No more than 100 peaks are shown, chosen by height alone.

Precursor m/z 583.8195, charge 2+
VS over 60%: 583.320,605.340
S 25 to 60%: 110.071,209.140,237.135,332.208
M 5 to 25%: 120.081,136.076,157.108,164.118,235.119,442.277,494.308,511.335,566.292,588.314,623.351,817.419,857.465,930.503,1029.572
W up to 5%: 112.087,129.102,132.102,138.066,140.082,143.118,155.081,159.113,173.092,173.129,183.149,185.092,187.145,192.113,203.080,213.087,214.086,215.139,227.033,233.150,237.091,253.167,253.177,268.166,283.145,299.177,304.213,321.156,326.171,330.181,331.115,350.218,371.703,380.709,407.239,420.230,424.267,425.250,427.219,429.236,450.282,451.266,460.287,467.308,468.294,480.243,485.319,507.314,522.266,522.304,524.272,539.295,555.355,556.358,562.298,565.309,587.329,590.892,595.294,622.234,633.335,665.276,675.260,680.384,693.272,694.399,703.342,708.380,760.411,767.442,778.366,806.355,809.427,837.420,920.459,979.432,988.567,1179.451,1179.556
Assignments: H immonium (110.071), R-NH3 immonium (112.087), Y immonium (136.076), int. PG (155.081), int. PD-CO (185.092), a2 (209.140), int. PD (213.087), b2 (237.135), int. PGL (268.166), y2-NH3 (321.156), int. LPD (326.171), b6++ (330.181), b3-H2O (332.208), b3 (350.218), int. PGLR (424.267), y3 (451.266), int. PDPGL (480.243), b5 (562.298), y5-NH3 (588.314), y5 (605.340), y6-NH3 (703.342), y7 (817.419), y8 (930.503), y9 (1029.572)
ID: HVLPDPGLRY
Assignment confidence: confident, 99%
Modifications: none
Elemental formula: C54H83N15O14
Calculated mass: 1165.6244 Da
Precursor mass error: +0.0 ppm
Explained intensity: 47%
Cleavages seen: 6 of 9
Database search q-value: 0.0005
Source protein: Sorting nexin-29 (SNX29, Q8TEQ0)
Location: 430-439
Taxon: Homo sapiens
Order not shown by the fragments: P4-D5, L8-Y10

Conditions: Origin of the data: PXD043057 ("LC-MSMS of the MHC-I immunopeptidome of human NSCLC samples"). The biological material was derived from Homo sapiens. Experimental condition: material: lung tumor tissue; clinical group: non-small cell lung carcinoma; extract: MHC class I immunoprecipitation (W6/32), eluted peptides. Protease: none. Measured on orbitrap.